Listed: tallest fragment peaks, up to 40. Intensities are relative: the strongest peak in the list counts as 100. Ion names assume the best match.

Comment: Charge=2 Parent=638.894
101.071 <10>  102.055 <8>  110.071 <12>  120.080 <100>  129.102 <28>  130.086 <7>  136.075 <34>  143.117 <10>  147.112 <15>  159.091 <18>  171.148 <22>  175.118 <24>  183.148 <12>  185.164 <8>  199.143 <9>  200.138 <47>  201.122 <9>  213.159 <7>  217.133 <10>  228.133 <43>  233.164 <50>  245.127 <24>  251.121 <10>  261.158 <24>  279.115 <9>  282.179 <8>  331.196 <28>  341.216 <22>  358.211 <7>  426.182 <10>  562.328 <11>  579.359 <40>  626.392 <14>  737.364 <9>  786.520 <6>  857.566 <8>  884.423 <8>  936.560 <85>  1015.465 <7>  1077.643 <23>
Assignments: 175.118 y(1) | 579.359 y(5) | 936.560 y(8) | 228.133 b(2) | 341.216 b(3) | 562.328 y(5)-NH3 | 200.138 a(2) | 217.133 int(PF-CO) | 233.164 int(FI-CO) | 245.127 int(PF) | 261.158 int(FI) | 358.211 int(IPF) | 120.080 immonium F
Rank 1: NLIPFIPPPLR
Est. probability: 0.90
Other possibilities: none close
Mods: none; Chemical formula: C63H101N15O13; Calculated monoisotopic mass: 1275.7703 Da; Bonds covered: 4 of 10; Protein match: Methyltransferase type 11 domain-containing protein (PTTT1_LOCUS7345, A0A8J9SPL4); Position in protein: 160-170; Protein's organism: Phaeodactylum tricornutum; Stretches of unproven order: N1-L2, P4-I6, P7-L10

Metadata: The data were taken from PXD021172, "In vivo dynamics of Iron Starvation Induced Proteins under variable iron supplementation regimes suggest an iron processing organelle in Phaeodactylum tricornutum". In terms of species, the sample is from Phaeodactylum tricornutum. The sample: material: cells. Enzymatic digestion was performed using trypsin. Instrument | Q Exactive Plus.